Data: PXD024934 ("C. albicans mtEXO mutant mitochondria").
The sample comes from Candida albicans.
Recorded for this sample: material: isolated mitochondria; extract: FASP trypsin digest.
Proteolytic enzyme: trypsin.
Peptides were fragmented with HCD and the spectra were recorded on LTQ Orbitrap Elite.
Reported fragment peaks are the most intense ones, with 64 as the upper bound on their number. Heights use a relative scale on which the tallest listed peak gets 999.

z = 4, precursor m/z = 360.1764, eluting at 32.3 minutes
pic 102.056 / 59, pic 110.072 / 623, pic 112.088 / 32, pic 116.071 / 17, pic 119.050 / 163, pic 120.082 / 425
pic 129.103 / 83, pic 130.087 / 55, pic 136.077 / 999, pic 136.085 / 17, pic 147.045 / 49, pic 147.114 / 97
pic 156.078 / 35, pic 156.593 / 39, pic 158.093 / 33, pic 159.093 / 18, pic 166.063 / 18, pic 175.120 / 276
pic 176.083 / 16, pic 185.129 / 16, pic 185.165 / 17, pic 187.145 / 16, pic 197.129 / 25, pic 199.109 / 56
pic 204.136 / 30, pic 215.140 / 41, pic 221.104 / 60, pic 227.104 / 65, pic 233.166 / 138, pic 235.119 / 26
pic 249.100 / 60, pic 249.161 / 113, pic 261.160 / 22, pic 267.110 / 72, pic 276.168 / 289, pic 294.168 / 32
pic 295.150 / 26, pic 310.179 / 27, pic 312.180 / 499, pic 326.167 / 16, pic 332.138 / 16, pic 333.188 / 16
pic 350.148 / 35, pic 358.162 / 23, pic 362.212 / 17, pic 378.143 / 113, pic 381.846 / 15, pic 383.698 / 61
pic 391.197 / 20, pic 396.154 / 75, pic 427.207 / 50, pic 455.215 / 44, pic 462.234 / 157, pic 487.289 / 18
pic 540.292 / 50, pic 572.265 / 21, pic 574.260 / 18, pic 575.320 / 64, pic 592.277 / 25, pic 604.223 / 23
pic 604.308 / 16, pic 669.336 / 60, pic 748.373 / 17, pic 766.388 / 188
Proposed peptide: YIEEHPEIDHR
Posterior probability: 99%
Modified residues: none
Theoretical neutral mass: 1436.6684 Da
Mass error: +5.6 ppm
Intensity explained: 64%
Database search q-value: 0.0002
From protein: Threonine dehydratase (ILV1, Q59P56)
Protein positions: 348-358
Organism: Candida albicans
Neutral mass: 1436.676 Da
Stretches of unproven order: Y1-H5
Peaks accounted for: y1 at 175.120 | y2 at 312.180 | y2^2+ at 156.593 | y3 at 427.207 | y4 at 540.292 | y5 at 669.336 | y6 at 766.388 | y6^2+ at 383.698 | y1-NH3 at 158.093 | y2-H2O at 294.168 | y2-NH3 at 295.150 | y5-H2O^2+ at 326.167 | y6-H2O at 748.373 | y9-H2O^2+ at 572.265 | a2 at 249.161 | internal PE-CO at 199.109 | internal PE at 227.104 | internal HP at 235.119 | internal EH-H2O at 249.100 | internal EH at 267.110 | internal EID at 358.162 | internal EEH-H2O at 378.143 | internal EEH at 396.154 | internal PEID at 455.215 | internal PEIDH at 592.277 | Imm-E at 102.056 | Imm-H at 110.072 | Imm-R-NH3 at 112.088 | Imm-Y at 136.077